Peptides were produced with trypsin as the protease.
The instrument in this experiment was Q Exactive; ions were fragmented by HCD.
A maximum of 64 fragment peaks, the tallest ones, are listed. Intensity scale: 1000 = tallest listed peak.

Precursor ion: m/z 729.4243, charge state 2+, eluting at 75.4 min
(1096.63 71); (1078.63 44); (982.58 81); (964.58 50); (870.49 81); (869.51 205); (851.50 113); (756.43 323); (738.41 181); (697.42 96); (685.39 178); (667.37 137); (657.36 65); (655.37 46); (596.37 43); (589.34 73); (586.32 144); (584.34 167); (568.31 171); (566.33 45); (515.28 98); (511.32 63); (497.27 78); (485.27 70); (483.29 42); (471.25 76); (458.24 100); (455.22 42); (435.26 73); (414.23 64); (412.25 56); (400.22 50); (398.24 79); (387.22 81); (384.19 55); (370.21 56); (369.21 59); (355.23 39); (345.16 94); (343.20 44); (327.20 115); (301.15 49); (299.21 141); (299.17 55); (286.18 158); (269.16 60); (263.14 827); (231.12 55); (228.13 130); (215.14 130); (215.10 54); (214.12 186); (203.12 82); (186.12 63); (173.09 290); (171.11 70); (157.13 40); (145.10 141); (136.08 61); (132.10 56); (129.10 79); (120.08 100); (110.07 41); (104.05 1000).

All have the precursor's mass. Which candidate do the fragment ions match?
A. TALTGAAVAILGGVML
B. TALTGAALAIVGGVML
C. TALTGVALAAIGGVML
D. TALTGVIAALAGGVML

Choose A, TALTGAAVAILGGVML. Compare the matched b and y ions: 12 for A, 9 for B, 9 for C and 7 for D.

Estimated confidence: firm
Peak assignments: y1 132.10; y2 263.14; y6 589.34; b2 173.09; b3 286.18; b4 387.22; b6 515.28; b7 586.32; b8 685.39; b9 756.43; b10 869.51; b13 1096.63; b4-H2O 369.21; b6-H2O 497.27; b7-H2O 568.31; b8-H2O 667.37; b9-H2O 738.41; b10-H2O 851.50; b11-H2O 964.58; b13-H2O 1078.63; a2 145.10; AV internal 171.11; VM-CO internal 203.12; GGV internal 214.12; LT internal 215.14; LGG internal 228.13; VM internal 231.12; GAAV internal 299.17; TGAA internal 301.15; LGGV internal 327.20; ALTG internal 343.20; GGVM internal 345.16; AVAI internal 355.23; imm(M) 104.05